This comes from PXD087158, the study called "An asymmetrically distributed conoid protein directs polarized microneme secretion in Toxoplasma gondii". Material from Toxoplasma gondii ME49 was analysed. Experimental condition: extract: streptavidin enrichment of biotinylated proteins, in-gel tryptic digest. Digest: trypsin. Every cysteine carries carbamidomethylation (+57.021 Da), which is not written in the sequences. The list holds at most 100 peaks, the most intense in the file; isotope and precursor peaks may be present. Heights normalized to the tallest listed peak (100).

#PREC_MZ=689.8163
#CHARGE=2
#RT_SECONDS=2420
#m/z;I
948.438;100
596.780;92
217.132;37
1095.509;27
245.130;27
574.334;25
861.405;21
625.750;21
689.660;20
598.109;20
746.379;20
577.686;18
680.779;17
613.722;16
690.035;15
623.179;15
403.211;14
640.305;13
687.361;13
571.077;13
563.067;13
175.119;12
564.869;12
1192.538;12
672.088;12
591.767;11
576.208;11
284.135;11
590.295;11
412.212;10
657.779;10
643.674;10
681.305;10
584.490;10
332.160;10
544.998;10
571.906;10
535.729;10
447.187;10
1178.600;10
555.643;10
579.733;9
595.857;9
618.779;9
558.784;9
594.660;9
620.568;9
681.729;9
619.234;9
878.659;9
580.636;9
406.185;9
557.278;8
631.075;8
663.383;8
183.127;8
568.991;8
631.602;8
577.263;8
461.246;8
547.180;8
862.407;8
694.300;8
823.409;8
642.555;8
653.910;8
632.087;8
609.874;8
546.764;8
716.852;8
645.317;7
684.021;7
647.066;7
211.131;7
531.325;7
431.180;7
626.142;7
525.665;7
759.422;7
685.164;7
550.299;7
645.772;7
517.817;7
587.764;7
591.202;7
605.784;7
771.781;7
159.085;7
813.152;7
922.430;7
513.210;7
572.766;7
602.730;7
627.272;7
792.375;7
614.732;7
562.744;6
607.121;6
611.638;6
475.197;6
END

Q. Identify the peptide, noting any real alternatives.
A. {"ADPFSDGDLGAASR": "99%"}

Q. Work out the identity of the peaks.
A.
ion	m/z
y1+	175.119
internal PFS	332.160
internal DPFS	447.187
y5+	461.246
y6+	574.334
y12++	596.780
internal PFSDGD	619.234
parent-NH3++	681.305
y8+	746.379
y9+	861.405
y9+ 13C	862.407
y10+	948.438
y11+	1095.509